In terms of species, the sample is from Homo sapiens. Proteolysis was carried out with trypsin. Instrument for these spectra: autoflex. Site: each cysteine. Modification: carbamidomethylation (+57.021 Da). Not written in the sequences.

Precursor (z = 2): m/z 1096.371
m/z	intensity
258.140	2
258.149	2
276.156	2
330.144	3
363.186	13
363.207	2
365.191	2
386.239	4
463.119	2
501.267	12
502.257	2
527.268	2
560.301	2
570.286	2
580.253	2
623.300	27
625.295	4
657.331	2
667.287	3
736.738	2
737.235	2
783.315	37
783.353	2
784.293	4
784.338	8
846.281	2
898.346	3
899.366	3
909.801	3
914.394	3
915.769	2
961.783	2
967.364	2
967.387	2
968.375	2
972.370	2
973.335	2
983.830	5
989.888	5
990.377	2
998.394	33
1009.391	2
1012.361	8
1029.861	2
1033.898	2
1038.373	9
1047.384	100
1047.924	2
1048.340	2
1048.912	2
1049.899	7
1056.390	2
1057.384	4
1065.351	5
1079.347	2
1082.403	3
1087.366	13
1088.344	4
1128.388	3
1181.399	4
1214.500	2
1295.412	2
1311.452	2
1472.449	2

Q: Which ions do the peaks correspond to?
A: 276.16 = y2 +EK; 363.19 = y3 +S; 623.30 = y5 +PY; 1065.35 = y8 +S[Phospho]DC; 1295.41 = y10 +DD; 386.24 = b4; 501.27 = b5 +D; 1012.36 = b9; 967.39 = y8-H3PO4; 1048.34 = y8-NH3; 1082.40 = y9-H3PO4; 570.29 = b6-H3PO4; 914.39 = b9-H3PO4; 1311.45 = b12-H3PO4; 909.80 = b16-H3PO4++; 1047.38 = precursor-H3PO4++; 1087.37 = precursor-H2O++

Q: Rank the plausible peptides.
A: KGSLDS[Phospho]DNDDS[Phospho]DCPYSEK
Reliability: 99%

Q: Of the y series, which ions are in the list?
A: y2, y3, y5, y8 and y10.